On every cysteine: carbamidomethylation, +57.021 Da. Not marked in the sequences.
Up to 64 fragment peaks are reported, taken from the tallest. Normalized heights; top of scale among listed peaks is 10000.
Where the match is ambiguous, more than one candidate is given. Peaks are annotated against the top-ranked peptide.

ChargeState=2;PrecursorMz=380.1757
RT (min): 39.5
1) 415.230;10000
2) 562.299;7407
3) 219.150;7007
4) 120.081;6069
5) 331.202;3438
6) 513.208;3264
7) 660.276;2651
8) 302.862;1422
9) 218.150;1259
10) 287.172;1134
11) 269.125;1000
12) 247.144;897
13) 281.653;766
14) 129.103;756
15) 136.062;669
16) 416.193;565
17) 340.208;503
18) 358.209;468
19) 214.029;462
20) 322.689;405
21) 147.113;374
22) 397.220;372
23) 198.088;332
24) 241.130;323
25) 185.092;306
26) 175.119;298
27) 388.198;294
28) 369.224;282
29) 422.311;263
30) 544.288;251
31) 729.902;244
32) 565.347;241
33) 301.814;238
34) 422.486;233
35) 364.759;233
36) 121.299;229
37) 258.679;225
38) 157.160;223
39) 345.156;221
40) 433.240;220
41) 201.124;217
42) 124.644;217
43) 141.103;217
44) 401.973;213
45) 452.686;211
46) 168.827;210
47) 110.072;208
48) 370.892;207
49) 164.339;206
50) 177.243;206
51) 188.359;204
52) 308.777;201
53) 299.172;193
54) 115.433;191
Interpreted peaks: 147.113 = y_1 +K | 218.150 = y_2 +A | 513.208 = y_5 +GAS[Phospho] | 660.276 = y_6 +F | 247.144 = b_2 +VF | 129.103 = y_1-H2O | 201.124 = y_2-NH3 | 287.172 = y_3-H3PO4 | 358.209 = y_4-H3PO4 | 415.230 = y_5-H3PO4 | 562.299 = y_6-H3PO4 | 281.653 = y_6-H3PO4²⁺ | 219.150 = a_2 | 120.081 = imm F
Peptide: VFGAS[Phospho]AK
Certainty: near certain
Also possible: -
PTMs: phosphorylation on S5
Elemental formula: C31H51N8O12P
Monoisotopic mass: 758.3364 Da
Intensity explained: 72%
Protein: Glycogenin-1 (GYG1, P46976)
Protein positions: 203-209
Residues the ladder does not order: G3-S5

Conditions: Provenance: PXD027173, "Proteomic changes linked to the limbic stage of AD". This one is from Homo sapiens. The digest was prepared with trypsin. Spectra were recorded on Q Exactive HF using HCD fragmentation.